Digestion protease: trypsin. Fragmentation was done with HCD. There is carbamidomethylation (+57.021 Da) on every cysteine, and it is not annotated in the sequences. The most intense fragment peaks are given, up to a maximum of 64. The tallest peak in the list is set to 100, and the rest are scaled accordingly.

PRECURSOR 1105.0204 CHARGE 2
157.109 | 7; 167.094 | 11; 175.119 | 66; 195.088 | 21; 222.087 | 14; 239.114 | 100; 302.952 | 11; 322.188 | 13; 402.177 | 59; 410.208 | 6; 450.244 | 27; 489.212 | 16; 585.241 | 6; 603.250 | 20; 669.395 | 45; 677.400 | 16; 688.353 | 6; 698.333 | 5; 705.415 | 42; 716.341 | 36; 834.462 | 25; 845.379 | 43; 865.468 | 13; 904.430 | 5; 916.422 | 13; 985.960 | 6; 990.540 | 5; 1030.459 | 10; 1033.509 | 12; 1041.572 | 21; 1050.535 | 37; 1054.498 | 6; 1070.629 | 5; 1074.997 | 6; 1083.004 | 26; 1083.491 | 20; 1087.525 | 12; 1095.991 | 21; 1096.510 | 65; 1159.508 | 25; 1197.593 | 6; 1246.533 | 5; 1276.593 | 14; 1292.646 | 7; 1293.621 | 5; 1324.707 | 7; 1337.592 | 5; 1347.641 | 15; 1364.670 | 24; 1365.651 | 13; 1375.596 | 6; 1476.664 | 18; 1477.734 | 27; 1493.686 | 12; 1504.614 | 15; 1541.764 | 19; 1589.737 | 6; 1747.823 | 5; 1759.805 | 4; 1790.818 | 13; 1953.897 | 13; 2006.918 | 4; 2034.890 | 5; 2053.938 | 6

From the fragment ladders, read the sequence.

The precursor has m/z 1105.0204 and charge 2+, which gives a neutral mass of 2208.026 Da.

The y ladder begins at 19.018 (water plus a proton) and is read from the C-terminus:
y1 175.119: +156.101 = R
y2 322.188: +147.069 = F
y3 450.244: +128.056 = Q
y5 705.415: +255.171 = perhaps R + V (order unknown)
y6 834.462: +129.047 = E
y8 1050.535: +216.073 = perhaps D + T, or E + S (order unknown)
y10 1293.621: +243.086 = perhaps D + Q, or E + N, or G + W (order unknown)
y11 1364.670: +71.049 = A
Subtracting the last y ion from MH+: 844.36 = an unread stretch

The b-ion series, read from the N-terminus, with a start of 1.007 (one proton):
b2 239.114: +238.107 = perhaps H + T (order unknown)
b3 402.177: +163.063 = Y
b4 489.212: +87.035 = S
b5 603.250: +114.038 = N
b6 716.341: +113.091 = L/I
b7 845.379: +129.038 = E
b8 916.422: +71.043 = A
b9 1030.459: +114.037 = N
b10 1159.508: +129.049 = E
b11 1246.533: +87.025 = S
b13 1504.614: +258.081 = a mass that would fit E + E

Between the cleavages of b 1246.533 and y 834.462, by the precursor mass: 129.05 = E

From these steps alone: (238.107 Da)YSNLEANESEE(255.171 Da)QFR. Read L as L or I.

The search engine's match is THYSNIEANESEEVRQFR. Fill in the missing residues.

238.107 = TH (calculated 238.107)
255.171 = VR (calculated 255.170)
Peptide mass: 2208.020 Da (calculated).

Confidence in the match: high, 99%
Peak assignments: 157.109 [y1-H2O] | 175.119 [y1] | 239.114 [b2] | 322.188 [y2] | 402.177 [b3] | 450.244 [y3] | 489.212 [b4] | 585.241 [b5-H2O] | 603.250 [b5] | 698.333 [b6-H2O] | 705.415 [y5] | 716.341 [b6] | 834.462 [y6] | 845.379 [b7] | 904.430 [y15++] | 916.422 [b8] | 985.960 [y16++] | 1030.459 [b9] | 1033.509 [y8-NH3] | 1050.535 [y8] | 1054.498 [y17++] | 1095.991 [precursor-H2O++] | 1096.510 [precursor-NH3++] | 1159.508 [b10] | 1246.533 [b11] | 1276.593 [y10-NH3] | 1293.621 [y10] | 1347.641 [y11-NH3] | 1364.670 [y11] | 1375.596 [b12] | 1476.664 [y12-NH3] | 1493.686 [y12] | 1504.614 [b13] | 1589.737 [y13-NH3] | 1759.805 [b15] | 1790.818 [y15-NH3] | 1953.897 [y16-NH3] | 2006.918 [a17] | 2034.890 [b17]